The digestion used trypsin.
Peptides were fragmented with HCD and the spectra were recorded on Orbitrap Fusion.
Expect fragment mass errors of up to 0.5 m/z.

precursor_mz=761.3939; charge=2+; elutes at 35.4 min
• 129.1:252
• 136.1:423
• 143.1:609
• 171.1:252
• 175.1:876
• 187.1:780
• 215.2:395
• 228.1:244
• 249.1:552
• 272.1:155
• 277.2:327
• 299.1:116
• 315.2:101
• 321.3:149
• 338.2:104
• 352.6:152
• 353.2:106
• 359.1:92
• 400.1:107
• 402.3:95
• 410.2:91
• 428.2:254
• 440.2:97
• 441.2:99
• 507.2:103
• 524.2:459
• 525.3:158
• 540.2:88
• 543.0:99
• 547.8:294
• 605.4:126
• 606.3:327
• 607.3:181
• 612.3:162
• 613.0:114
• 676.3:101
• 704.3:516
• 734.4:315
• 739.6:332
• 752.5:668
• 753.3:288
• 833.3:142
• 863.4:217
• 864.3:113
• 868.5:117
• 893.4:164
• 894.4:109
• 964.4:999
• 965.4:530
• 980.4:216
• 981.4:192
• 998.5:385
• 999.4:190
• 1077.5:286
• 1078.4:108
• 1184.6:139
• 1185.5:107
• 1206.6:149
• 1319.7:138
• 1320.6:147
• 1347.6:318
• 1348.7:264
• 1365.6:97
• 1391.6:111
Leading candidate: LGGAEIARTEWYR
Match confidence: 99%
Mods: none
Precursor error: -0.2 ppm
Backbone bonds with an ion: 8 of 12
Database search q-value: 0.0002
Residues whose order the peaks leave open: L1-G2, I6-A7, R8-E10
Matched peaks:
• 129.1:252 <?>
• 136.1:423 <imm. Y>
• 143.1:609 <a2>
• 171.1:252 <b2>
• 175.1:876 <y1>
• 187.1:780 <?>
• 215.2:395 <?>
• 228.1:244 <b3>
• 249.1:552 <?>
• 272.1:155 <?>
• 277.2:327 <?>
• 299.1:116 <b4>
• 315.2:101 <?>
• 321.3:149 <?>
• 338.2:104 <y2>
• 352.6:152 <?>
• 353.2:106 <?>
• 359.1:92 <?>
• 400.1:107 <a5>
• 402.3:95 <?>
• 410.2:91 <b5-H2O>
• 428.2:254 <b5>
• 440.2:97 <?>
• 441.2:99 <?>
• 507.2:103 <y3-NH3>
• 524.2:459 <y3>
• 525.3:158 <y3 iso1>
• 540.2:88 <?>
• 543.0:99 <?>
• 547.8:294 <y8 2+>
• 605.4:126 <?>
• 606.3:327 <?>
• 607.3:181 <?>
• 612.3:162 <b7>
• 613.0:114 <?>
• 676.3:101 <y11 2+>
• 704.3:516 <?>
• 734.4:315 <?>
• 739.6:332 <?>
• 752.5:668 <prec-H2O 2+>
• 753.3:288 <?>
• 833.3:142 <?>
• 863.4:217 <?>
• 864.3:113 <?>
• 868.5:117 <?>
• 893.4:164 <y6-NH3>
• 894.4:109 <y6-NH3 iso1>
• 964.4:999 <y7-NH3>
• 965.4:530 <y7-NH3 iso1>
• 980.4:216 <b10-H2O>
• 981.4:192 <?>
• 998.5:385 <b10>
• 999.4:190 <b10 iso1>
• 1077.5:286 <y8-NH3>
• 1078.4:108 <y8-NH3 iso1>
• 1184.6:139 <b11>
• 1185.5:107 <b11 iso1>
• 1206.6:149 <y9-NH3>
• 1319.7:138 <?>
• 1320.6:147 <?>
• 1347.6:318 <b12>
• 1348.7:264 <b12 iso1>
• 1365.6:97 <?>
• 1391.6:111 <y12-NH3>